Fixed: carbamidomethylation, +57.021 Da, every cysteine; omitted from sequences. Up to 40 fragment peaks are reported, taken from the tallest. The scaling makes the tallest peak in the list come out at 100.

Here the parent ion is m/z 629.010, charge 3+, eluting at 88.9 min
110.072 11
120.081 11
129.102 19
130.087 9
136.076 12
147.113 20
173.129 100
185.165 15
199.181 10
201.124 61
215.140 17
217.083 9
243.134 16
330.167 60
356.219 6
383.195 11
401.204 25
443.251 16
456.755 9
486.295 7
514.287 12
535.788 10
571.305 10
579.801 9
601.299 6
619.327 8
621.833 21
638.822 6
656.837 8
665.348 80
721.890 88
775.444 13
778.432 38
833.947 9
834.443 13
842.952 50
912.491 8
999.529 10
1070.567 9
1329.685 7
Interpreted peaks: y1 +K = 147.113 | y7 = 775.444 | y8 +H = 912.491 | y8 2+ = 456.755 | y9 +S = 999.529 | y10 +A = 1070.567 | y10 2+ = 535.788 | y11 2+ +A = 571.305 | y12 2+ +T = 621.833 | y13 +S = 1329.685 | y13 2+ = 665.348 | y14 2+ +I = 721.890 | y15 2+ +I = 778.432 | y16 2+ +E = 842.952 | b2 +SL = 201.124 | b3 +E = 330.167 | b4 +I = 443.251 | y1-H2O = 129.102 | y1-NH3 = 130.087 | y13-NH3 2+ = 656.837 | y16-H2O 2+ = 833.947 | y16-NH3 2+ = 834.443 | a2 = 173.129 | internal-LE-CO = 215.140 | internal-LE = 243.134 | internal-LEI = 356.219 | imm(H) = 110.072
Peptide: SLEIISTAASHSNSAIRK (0.99)
Modifications: none
Molecular formula: C79H137N25O28
Intensity explained: 84%
Source protein: FYVE, RhoGEF and PH domain-containing protein 4 (FGD4, Q96M96)
Species: Homo sapiens

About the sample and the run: Source organism: Homo sapiens. The protease used was trypsin. Tandem mass spectra were obtained by HCD.